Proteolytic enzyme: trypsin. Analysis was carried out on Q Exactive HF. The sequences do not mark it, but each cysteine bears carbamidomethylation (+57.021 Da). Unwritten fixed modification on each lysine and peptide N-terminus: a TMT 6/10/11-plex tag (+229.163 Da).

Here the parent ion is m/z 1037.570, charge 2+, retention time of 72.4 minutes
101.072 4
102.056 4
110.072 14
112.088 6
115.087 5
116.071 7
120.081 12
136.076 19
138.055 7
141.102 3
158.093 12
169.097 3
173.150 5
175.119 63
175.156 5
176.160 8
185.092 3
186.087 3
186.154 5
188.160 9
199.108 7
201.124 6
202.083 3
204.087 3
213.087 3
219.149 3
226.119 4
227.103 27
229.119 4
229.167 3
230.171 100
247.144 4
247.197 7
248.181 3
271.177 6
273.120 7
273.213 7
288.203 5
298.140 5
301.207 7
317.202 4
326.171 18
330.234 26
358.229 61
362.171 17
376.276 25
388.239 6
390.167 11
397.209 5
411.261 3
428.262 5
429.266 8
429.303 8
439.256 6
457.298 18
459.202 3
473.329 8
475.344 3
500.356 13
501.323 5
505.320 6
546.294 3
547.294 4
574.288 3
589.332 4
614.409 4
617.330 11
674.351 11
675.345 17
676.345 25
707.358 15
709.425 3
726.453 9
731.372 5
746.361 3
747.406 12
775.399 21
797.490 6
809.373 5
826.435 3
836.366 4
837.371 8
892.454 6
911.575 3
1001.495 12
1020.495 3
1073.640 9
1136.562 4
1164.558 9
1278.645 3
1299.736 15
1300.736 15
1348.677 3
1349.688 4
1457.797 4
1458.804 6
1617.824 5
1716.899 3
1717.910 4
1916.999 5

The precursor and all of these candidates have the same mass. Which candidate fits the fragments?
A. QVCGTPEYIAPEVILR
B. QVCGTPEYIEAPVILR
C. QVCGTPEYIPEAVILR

The answer is A.

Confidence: 99%
Ion assignments:
101.072 → Q immonium
102.056 → E immonium
112.088 → R-NH3 immonium
136.076 → Y immonium
158.093 → y1-NH3
175.119 → y1
230.171 → whole tag
271.177 → y2-NH3
288.203 → y2
298.140 → int. APE
326.171 → int. PEV
330.234 → a1
358.229 → b1
390.167 → int. PEY
397.209 → int. APEV
429.303 → a2
439.256 → int. PEVI
457.298 → b2
500.356 → y4
574.288 → int. PEYIA
589.332 → a3
617.330 → b3
674.351 → b4
709.425 → y6-NH3
726.453 → y6
747.406 → a5
775.399 → b5
797.490 → y7
1001.495 → b7
1073.640 → y9
1136.562 → a8
1164.558 → b8
1299.736 → y11
1300.736 → y11 isotope
1348.677 → b10
1349.688 → b10 isotope
1457.797 → y13
1458.804 → y13 isotope
1617.824 → y14
1716.899 → y15
1717.910 → y15 isotope